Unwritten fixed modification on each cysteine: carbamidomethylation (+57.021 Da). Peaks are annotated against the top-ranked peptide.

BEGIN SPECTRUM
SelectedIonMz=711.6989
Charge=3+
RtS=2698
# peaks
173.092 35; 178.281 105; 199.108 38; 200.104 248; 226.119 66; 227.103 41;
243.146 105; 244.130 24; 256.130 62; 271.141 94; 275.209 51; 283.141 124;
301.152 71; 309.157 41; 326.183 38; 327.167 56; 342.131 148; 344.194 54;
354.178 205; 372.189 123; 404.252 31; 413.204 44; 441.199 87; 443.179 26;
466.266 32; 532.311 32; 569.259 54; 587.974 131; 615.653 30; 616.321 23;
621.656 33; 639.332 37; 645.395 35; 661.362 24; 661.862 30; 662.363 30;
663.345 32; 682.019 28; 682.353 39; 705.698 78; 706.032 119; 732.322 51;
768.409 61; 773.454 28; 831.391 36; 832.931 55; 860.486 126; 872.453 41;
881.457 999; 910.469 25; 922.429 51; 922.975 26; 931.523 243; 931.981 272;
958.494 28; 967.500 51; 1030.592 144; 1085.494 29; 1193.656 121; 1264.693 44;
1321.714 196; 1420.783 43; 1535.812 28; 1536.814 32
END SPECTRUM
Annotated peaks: y2 +KK = 275.209, y3 +E = 404.252, y4 +Q = 532.311, y5 +L = 645.395, y6 +Q = 773.454, y7 +S = 860.486, y8 +A = 931.523, y8++ = 466.266, y9 +V = 1030.592, y10 +Y = 1193.656, y11 +A = 1264.693, y12 +G = 1321.714, y12++ = 661.362, y13 +V = 1420.783, y14 +D = 1535.812, y14++ = 768.409, y15++ +E = 832.931, y16++ +P = 881.457, y17++ +T = 931.981, y18++ +A = 967.500, b3 +AGA = 200.104, b4 +A = 271.141, b5 +T = 372.189, y16-H2O++ = 872.453, y17-H2O++ = 922.975, y18-H2O++ = 958.494, b5-H2O = 354.178, b11-H2O = 922.429, b12-H2O = 1085.494, a4 = 243.146, a5 = 344.194, parent-H2O+++ = 705.698, parent-NH3+++ = 706.032, AT internal = 173.092, TP internal = 199.108, AAT-H2O internal = 226.119, PE internal = 227.103, AAT internal = 244.130, GAAT internal = 301.152, PED internal = 342.131, PEDV internal = 441.199, TPED internal = 443.179, PEDVGA internal = 569.259, y12++ isotope = 661.862, y12++ 2nd isotope = 662.363, y14 isotope = 1536.814
Top hit: AGAATPEDVGAYVASQLQEKK
Reliability: 99%
PTMs: none; Formula: C92H149N25O33; Monoisotopic mass: 2132.0750 Da; Bond coverage: 17 of 20; Precursor neutral mass: 2132.075 Da; Order not shown by the fragments: A1-A3

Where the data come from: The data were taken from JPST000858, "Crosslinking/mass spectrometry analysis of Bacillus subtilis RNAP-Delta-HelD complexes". Crosslinking mass spectrometry was used to probe how binding of the delta subunit and HelD reshapes Bacillus subtilis RNA polymerase. RNAP purified from a helD/rpoE deletion strain was assembled alone, with delta, with HelD, or with both. Each complex was crosslinked with sulfo-SDA and analysed unfractionated and as size-exclusion fractions enriched for crosslinked peptides. Sample details: organism: Bacillus subtilis; material: purified RNA polymerase complex; genotype: RNAP from helD and rpoE (delta) deletion strain; treatment: delta added; extract: SEC-enriched crosslinked peptides; fraction: SEC fraction 8. Peptides were generated by digestion with trypsin. Acquisition instrument: Orbitrap Fusion Lumos.